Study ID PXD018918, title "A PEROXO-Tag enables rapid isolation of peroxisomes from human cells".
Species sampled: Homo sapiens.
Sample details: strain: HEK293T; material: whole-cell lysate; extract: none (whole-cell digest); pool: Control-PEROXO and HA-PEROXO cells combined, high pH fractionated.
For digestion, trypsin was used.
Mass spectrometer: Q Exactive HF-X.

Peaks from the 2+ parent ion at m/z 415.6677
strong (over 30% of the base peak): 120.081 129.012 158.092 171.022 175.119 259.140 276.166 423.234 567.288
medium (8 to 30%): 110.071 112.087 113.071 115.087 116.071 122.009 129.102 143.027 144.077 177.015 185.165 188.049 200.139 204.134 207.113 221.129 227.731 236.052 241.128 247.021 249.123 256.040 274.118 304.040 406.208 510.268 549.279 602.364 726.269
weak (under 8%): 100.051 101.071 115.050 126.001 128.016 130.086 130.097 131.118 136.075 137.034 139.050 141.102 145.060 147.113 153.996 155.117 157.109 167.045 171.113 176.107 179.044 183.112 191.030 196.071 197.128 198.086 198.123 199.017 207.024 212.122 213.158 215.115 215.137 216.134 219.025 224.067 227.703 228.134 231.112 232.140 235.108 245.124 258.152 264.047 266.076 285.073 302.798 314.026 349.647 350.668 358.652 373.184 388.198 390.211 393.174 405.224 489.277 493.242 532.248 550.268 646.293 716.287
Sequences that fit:
- NC(mmts)GSFTR (prob. 99%)
PTMs: methylthio (MMTS) blocking on C2; Molecular formula: C32H51N11O11S2; Error: -0.3 ppm; Explained intensity: 51%; Protein: ATP-citrate synthase (ACLY, P53396); Taxon: Homo sapiens
Peaks accounted for: y1 = 175.119; y2 = 276.166; y3 = 423.234; y4 = 510.268; y5 = 567.288; y6 = 716.287; y6^2 = 358.652; b2 = 264.047; y1-18 = 157.109; y1-17 = 158.092; y2-18 = 258.152; y2-17 = 259.140; y3-18 = 405.224; y3-17 = 406.208; y4-17 = 493.242; y5-18 = 549.279; y5-17 = 550.268; b2-17 = 247.021; b3-17 = 304.040; a2 = 236.052; internal-GS = 145.060; internal-C(mmts)G = 207.024; internal-SF-28 = 207.113; internal-FT-28 = 221.129; internal-FT-18 = 231.112; internal-SF = 235.108; internal-FT = 249.123; internal-GSFT = 393.174; immonium R-17 = 112.087; immonium F = 120.081